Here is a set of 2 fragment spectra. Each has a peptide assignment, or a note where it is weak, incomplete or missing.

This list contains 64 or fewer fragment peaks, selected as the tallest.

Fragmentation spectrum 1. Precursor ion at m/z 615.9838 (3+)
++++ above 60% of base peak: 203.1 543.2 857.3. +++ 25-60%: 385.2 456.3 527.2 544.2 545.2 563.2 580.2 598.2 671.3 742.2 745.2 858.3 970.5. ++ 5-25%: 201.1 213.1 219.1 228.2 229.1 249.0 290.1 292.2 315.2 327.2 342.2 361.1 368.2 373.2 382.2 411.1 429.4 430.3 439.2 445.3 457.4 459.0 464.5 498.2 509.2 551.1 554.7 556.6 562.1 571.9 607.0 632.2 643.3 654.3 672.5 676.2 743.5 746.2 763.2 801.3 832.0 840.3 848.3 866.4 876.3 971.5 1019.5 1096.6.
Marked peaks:
ion	m/z
y3	385.2
y4	456.3
y5	543.2
y6	671.3
y7	742.2
y8	857.3
y9	970.5
b2	219.1
b3	290.1
b4	361.1
b6	563.2
b7	676.2
b8	763.2
b9	876.3
y6-NH3	654.3
b6-H2O	545.2
b8-H2O	745.2
b13-H2O++	643.3
y4-NH3 or b9++	439.2
y4 M+1	457.4
y5 M+1	544.2
y6 M+1	672.5
b8-H2O M+1	746.2
y8 M+1	858.3
y9 M+1	971.5
Proposed sequence: AM[Oxidation]AASDISLLDAQSAPLR
Reliability: 0.99
Monoisotopic mass: 1844.9302 Da
Intensity explained: 52%
Backbone bonds with an ion: 13 of 17

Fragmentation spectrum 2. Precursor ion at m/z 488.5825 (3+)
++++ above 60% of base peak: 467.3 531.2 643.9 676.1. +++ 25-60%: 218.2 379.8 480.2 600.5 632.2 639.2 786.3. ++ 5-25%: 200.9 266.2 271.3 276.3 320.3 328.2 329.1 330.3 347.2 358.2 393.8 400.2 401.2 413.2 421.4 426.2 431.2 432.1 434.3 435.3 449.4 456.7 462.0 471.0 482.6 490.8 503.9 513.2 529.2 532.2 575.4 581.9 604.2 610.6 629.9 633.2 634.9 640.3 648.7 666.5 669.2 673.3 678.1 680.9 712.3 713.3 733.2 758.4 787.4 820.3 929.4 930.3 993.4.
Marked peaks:
ion	m/z
y2	218.2
y3	347.2
y4	434.3
y5	531.2
y5++	266.2
y6	678.1
y7++	413.2
y9	993.4
y10++	575.4
y11++	632.2
y12++	676.1
b2	200.9
b6	639.2
b6++	320.3
b7	786.3
b7++	393.8
b8++	467.3
y5-H2O	513.2
p-H2O+++	482.6
y5 M+1	532.2
b6 M+1	640.3
b7 M+1	787.4
Proposed sequence: ISNRPAFM[Oxidation]PSEGK[Methyl]
Reliability: 0.50
Other contenders: LSNRPAFM[Oxidation]PSE[Methyl]GK [0.25]; ISNRPAFM[Oxidation]PSE[Methyl]GK [0.10]

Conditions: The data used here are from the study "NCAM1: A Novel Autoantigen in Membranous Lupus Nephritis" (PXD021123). Taxon: Homo sapiens. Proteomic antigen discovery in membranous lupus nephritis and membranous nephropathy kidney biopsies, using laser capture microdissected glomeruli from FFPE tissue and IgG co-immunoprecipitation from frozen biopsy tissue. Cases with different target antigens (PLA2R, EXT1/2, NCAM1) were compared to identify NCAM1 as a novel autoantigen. FFPE glomeruli laser-microdissected, or frozen biopsy lysate IgG captured on protein G beads; FASP, trypsin digestion, C18 desalting; nanoLC (CSH C18, 60 min) on Orbitrap Fusion Lumos, DDA with HCD and ion-trap MS/MS. Digestion of the proteins employed trypsin. Instrument = Orbitrap Fusion Lumos. Fragment masses are of low resolution, good to about 0.5 m/z.